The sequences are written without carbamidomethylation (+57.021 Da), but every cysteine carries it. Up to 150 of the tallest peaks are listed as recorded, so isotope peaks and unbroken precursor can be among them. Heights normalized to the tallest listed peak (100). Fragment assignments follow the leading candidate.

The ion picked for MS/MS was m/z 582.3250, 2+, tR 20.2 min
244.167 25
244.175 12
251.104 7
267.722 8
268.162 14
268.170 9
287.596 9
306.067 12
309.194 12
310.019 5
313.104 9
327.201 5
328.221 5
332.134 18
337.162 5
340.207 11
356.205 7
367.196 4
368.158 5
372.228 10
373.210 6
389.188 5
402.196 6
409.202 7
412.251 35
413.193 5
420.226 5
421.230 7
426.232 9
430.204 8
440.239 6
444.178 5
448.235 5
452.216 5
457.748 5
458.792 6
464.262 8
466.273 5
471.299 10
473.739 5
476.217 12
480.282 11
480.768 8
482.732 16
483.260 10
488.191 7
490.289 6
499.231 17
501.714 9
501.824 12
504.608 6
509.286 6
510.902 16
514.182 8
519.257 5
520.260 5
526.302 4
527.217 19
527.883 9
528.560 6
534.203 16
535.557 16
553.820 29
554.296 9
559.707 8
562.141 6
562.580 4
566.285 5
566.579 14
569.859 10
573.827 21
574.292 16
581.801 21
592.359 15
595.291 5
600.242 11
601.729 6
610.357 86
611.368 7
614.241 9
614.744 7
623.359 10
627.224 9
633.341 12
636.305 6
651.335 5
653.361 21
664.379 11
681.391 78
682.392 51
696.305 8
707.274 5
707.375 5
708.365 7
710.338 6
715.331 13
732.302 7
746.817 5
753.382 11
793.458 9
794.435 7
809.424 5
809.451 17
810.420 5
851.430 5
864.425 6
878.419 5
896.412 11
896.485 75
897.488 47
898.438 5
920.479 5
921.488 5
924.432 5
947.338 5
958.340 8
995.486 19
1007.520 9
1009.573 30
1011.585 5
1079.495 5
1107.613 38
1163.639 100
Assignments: y2 at 244.167; b3 at 268.162; internal APTP at 367.196; y4 at 412.251; internal PLSQ at 426.232; y9-NH3++ at 440.239; b5 at 483.260; a6 at 526.302; y11++ at 553.820; b6 at 554.296; y6 at 610.357; b7-H2O at 633.341; b7 at 651.335; y7-NH3 at 664.379; y7 at 681.391; y7 13C at 682.392; y8 at 809.451; y9 at 896.485; y9 13C at 897.488; b10 at 920.479; b10 13C at 921.488; y10 at 1009.573; p at 1163.639
Best candidate: GPLSQAPTPAPK
Match probability: 99%
Calculated monoisotopic mass: 1162.6346 Da | Mass error: +0.7 ppm | Bond coverage: 9 of 11 | Protein's organism: Mus musculus | Precursor neutral mass: 1162.635 Da | Residues the ladder does not order: P9-A10, P11-K12

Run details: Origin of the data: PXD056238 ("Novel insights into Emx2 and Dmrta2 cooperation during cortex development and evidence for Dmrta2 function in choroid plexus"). Taxonomy: Mus musculus. Proteolysis was carried out with trypsin. Mass spectrometer used: timsTOF Pro.